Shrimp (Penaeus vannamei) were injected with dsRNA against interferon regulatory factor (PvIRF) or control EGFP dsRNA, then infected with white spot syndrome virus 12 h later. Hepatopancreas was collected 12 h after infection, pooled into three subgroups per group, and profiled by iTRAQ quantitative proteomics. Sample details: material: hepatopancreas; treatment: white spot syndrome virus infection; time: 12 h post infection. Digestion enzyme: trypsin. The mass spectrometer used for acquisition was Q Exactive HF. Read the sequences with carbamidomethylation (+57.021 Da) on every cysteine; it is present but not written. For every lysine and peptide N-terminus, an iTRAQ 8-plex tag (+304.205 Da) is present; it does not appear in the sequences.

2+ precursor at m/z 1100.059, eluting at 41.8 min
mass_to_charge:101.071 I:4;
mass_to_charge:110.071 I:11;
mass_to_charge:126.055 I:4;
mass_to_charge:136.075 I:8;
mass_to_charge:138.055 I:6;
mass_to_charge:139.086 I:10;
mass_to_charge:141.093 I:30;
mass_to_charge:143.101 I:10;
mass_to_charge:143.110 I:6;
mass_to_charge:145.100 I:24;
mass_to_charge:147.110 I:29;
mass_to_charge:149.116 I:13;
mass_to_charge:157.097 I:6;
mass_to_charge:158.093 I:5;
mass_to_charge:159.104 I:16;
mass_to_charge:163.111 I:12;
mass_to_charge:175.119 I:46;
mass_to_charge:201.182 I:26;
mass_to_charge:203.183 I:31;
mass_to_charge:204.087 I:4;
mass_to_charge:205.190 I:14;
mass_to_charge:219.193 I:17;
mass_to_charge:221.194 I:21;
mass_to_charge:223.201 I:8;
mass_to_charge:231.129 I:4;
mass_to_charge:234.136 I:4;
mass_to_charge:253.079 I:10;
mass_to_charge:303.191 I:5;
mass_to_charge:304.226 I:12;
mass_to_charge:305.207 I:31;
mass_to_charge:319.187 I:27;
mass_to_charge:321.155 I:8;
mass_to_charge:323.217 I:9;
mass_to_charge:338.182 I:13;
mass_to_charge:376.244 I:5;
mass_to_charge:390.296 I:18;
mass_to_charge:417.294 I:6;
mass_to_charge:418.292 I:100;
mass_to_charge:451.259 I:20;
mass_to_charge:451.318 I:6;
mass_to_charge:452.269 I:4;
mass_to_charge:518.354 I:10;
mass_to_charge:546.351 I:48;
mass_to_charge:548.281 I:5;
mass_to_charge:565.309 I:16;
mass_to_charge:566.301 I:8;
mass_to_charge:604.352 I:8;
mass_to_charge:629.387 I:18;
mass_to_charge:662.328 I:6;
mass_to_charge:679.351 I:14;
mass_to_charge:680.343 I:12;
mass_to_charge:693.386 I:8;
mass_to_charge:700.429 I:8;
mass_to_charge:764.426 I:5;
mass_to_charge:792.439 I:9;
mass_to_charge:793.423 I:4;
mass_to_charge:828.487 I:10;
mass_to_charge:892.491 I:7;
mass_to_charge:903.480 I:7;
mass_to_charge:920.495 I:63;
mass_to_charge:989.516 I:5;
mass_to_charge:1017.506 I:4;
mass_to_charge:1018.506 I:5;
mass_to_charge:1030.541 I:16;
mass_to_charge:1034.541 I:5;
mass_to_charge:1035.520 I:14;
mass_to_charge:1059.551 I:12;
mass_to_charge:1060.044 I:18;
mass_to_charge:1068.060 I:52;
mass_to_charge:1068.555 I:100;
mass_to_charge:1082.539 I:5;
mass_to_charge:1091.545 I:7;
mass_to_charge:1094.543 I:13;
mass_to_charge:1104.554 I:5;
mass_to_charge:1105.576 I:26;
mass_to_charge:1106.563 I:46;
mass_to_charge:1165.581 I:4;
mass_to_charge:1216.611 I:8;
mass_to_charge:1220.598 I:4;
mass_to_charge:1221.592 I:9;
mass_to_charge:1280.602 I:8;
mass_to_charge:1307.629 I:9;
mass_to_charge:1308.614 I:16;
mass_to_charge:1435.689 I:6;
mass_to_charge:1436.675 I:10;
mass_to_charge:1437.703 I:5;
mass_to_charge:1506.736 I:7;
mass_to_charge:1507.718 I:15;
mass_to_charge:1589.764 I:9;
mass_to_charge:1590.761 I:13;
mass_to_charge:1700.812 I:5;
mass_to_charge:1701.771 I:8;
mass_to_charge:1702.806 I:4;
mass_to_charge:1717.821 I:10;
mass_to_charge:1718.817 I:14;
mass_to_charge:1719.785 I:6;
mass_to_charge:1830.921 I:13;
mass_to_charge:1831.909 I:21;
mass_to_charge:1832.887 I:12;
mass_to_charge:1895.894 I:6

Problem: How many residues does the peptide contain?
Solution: The peptide is 16 residues long.

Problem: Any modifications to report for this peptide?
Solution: Yes, namely oxidation on M3.

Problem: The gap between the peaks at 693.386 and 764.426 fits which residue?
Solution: The difference is 71.040, which corresponds to alanine (A), residue mass 71.037.

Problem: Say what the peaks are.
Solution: y1 +R at 175.119, y2 +Y at 338.182, y3 +L at 451.259, y4 +N at 565.309, y5 +N at 679.351, y6 +I at 792.439, y7 +Q at 920.495, y8 +N at 1034.541, y9 +A at 1105.576, y10 +D at 1220.598, y11 +S at 1307.629, y12 +Q at 1435.689, y13 +A at 1506.736, b1 +L at 418.292, b2 +Q at 546.351, b3 +M(ox) at 693.386, b4 +A at 764.426, b5 +Q at 892.491, b7 +SD at 1094.543, b8 +A at 1165.581, y1-NH3 at 158.093, y2-NH3 at 321.155, y4-NH3 at 548.281, y5-NH3 at 662.328, y7-NH3 at 903.480, y8-NH3 at 1017.506, y14-CH4SO at 1589.764, y15-CH4SO at 1717.821, b3-CH4SO at 629.387, b4-CH4SO at 700.429, b5-CH4SO at 828.487, b7-CH4SO at 1030.541, a1 at 390.296, a2 at 518.354, precursor-CH4SO^2+ at 1068.060, precursor-NH3^2+ at 1091.545, immonium Q at 101.071, immonium Y at 136.075, precursor-CH4SO^2+ 13C at 1068.555, y14-CH4SO 13C at 1590.761, y15-CH4SO 13C at 1718.817

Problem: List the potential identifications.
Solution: LQM(ox)AQSDANQINNLYR, probability 99%

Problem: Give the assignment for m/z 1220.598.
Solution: You are looking at y10 at m/z 1220.598, which corresponds to the last 10 residues (DANQINNLYR), charge 1+.